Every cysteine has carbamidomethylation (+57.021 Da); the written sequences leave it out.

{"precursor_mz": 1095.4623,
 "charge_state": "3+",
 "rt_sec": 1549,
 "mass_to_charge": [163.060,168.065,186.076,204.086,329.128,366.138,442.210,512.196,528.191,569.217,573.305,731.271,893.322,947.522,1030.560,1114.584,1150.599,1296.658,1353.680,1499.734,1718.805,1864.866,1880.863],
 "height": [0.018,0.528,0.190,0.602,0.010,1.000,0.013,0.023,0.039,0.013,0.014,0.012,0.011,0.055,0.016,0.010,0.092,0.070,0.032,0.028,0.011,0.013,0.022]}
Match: no confident match

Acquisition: Cleavage enzyme: trypsin. Fragmentation = HCD.